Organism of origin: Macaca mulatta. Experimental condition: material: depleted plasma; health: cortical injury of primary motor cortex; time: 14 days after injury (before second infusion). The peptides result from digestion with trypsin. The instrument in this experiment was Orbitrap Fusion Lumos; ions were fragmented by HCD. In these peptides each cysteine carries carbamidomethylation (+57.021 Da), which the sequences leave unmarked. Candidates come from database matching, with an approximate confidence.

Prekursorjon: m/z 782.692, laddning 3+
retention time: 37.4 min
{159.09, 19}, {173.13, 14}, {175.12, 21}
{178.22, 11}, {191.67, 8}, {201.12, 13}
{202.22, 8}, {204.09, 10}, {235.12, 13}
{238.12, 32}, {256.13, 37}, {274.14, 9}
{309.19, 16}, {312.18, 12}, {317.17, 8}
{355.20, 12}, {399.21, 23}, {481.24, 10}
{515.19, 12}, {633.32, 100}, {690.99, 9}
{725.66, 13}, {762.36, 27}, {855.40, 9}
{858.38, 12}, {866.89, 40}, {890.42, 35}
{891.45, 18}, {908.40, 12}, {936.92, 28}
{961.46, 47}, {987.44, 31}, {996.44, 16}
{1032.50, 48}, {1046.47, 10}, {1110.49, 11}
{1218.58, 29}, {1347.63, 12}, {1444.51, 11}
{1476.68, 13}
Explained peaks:
y1 +R 175.12
y2 +H 312.18
y3 +S 399.21
y5 +PH 633.32
y5 2+ 317.17
y6 +E 762.36
y7 +Q 890.42
y8 +A 961.46
y8 2+ 481.24
y9 +A 1032.50
y10 +W 1218.58
y11 +E 1347.63
y14 2+ +PCQ 866.89
y15 2+ +T(-18.01) 908.40
y16 2+ +G 936.92
y17 2+ +T 987.44
b3 +ATT 274.14
y14-NH3 2+ 858.38
b3-H2O 256.13
b4-H2O 355.20
b11-H2O 1110.49
internal-TV-CO 173.13
internal-TV 201.12
internal-GT(-18.01)P 238.12
immonium W 159.09
Peptide: ATTVTGT(-18.01)PCQEWAAQEPHSHR
Reliability: 90%
Other contenders: nothing close
Chemical formula: C99H148N32O33S
Share of listed intensity explained: 79%
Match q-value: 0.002
Protein match: Plasminogen (PLG, P12545)
Residues: 494-514